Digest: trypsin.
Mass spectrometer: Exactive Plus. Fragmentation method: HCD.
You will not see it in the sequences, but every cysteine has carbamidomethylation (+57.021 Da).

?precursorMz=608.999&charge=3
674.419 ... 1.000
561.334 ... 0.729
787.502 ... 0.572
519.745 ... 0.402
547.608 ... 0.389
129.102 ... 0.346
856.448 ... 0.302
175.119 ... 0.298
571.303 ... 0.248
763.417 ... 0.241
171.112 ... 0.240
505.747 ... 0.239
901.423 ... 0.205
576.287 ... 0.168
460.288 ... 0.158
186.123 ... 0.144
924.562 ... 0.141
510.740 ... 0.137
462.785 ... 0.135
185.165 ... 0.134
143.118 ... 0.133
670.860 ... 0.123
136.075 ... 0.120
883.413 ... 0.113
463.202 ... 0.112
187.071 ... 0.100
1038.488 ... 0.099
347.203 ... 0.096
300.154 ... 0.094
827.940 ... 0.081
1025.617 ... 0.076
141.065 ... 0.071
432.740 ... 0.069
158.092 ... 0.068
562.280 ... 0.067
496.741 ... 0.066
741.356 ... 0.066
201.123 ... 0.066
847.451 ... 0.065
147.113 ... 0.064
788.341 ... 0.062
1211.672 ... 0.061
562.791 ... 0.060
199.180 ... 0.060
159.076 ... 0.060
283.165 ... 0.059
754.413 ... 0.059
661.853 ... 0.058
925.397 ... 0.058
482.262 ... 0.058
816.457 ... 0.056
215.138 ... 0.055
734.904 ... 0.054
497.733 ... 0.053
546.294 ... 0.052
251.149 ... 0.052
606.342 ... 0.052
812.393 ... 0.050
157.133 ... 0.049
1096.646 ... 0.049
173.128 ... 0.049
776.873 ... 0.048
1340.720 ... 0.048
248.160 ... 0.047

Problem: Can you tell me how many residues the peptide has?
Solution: It has 17 residues.

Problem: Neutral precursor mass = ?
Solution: 1823.975 Da, where the mass equals 3 times (m/z − 1.00728).

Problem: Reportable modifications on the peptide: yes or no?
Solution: No modifications to list.

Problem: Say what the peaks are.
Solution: 175.119 y1+ +R, 347.203 y3+ +AT, 460.288 y4+ +L, 561.334 y5+ +T, 674.419 y6+ +I, 787.502 y7+ +L, 924.562 y8+ +H, 462.785 y8++, 1025.617 y9+ +T, 1096.646 y10+ +A, 1211.672 y11+ +D, 606.342 y11++, 1340.720 y12+ +E, 670.860 y12++, 734.904 y13++ +K, 763.417 y14++ +G, 827.940 y15++ +E, 856.448 y16++ +G, 571.303 y16+++, 171.112 b2+ +IG, 300.154 b3+ +E, 901.423 b9+, 1038.488 b10+ +H, 519.745 b10++, 576.287 b11++ +L, 158.092 y1-NH3+, 661.853 y12-H2O++, 754.413 y14-H2O++, 847.451 y16-H2O++, 883.413 b9-H2O+, 510.740 b10-H2O++, 143.118 a2+, 159.076 GE-CO internal, 186.123 GK internal, 187.071 GE internal, 215.138 IT internal, 251.149 HL internal

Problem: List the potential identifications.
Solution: IGEGKEDATHLITLATR 99%